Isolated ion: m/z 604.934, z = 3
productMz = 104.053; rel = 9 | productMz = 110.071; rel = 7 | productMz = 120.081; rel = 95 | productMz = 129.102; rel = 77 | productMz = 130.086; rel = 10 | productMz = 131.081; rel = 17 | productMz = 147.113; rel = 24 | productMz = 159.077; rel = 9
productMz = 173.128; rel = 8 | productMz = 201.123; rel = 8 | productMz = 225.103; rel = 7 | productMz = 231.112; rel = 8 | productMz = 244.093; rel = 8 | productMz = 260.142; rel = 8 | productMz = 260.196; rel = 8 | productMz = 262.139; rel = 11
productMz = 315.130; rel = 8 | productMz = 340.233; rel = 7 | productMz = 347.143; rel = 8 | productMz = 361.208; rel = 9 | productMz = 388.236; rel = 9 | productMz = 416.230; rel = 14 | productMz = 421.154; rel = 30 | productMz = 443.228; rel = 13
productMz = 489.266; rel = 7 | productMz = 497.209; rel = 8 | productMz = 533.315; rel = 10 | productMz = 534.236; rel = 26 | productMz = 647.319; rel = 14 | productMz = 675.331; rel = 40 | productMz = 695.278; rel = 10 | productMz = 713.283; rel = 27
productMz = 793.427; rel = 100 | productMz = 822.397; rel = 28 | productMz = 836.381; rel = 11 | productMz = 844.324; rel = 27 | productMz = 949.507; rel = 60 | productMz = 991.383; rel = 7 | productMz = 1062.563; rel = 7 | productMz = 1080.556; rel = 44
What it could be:
1. SASNHSEMFFADQVDK, probability 99%
Modified residues: none
Share of listed intensity explained: 52%
Backbone bonds with an ion: 10 of 15
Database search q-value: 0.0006
Order not fixed by the main ion series: S1-A2, S3-H5, S6-E7, A11-D12
Labelled peaks: 147.113 is y1 | 262.139 is y2 | 361.208 is y3 | 489.266 is y4 | 675.331 is y6 | 822.397 is y7 | 159.077 is b2 | 497.209 is b5 | 713.283 is b7 | 844.324 is b8 | 991.383 is b9 | 129.102 is y1-18 | 130.086 is y1-17 | 695.278 is b7-18 | 131.081 is a2 | 244.093 is int(DQ) | 315.130 is int(ADQ) | 104.053 is imm. M | 110.071 is imm. H | 120.081 is imm. F

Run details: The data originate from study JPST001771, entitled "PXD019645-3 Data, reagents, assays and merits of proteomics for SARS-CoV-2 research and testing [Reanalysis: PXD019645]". Conditions of this sample: material: cells. Protein digestion was performed with trypsin. Which instrument? Orbitrap Fusion Lumos.